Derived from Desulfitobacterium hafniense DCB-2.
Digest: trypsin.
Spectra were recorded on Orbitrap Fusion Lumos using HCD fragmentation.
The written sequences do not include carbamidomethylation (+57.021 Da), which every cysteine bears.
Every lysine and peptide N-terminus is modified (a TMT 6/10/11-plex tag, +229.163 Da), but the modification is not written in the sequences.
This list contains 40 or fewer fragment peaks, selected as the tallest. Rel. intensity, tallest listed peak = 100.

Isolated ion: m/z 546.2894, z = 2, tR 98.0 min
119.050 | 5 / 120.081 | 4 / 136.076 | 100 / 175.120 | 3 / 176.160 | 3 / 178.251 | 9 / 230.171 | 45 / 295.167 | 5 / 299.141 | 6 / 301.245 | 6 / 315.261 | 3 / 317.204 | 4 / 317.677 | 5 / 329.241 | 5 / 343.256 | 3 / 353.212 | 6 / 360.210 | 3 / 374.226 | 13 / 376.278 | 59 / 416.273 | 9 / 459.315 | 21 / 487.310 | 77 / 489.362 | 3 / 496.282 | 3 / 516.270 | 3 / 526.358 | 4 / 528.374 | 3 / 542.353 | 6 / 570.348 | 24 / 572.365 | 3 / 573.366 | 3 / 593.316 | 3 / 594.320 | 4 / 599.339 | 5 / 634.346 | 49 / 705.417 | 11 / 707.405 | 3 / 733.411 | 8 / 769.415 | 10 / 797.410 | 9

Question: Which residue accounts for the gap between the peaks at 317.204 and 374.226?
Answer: Observed 57.022, residue mass 57.021, matched to glycine (G).

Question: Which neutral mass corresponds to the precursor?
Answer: Applying (m/z − 1.00728) × 2 yields 1090.564 Da.

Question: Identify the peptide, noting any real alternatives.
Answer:
#1 SGIM[+15.9949]YYI	95%

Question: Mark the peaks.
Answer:
- imm(Y), 136.076
- b3, 487.310
- b4, 634.346
- whole tag, 230.171
- b4-CH4SO, 570.348
- a3, 459.315
- b2, 374.226
- a5, 769.415
- b5, 797.410
- b5-CH4SO, 733.411
- y2, 295.167
- b1, 317.204

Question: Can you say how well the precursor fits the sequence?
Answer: Calculated m/z: 546.2859; error: +6.5 ppm.

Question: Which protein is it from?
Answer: Transcriptional regulator, BadM/Rrf2 family (Dhaf_1145, B8G0Y9), residues 141 to 147.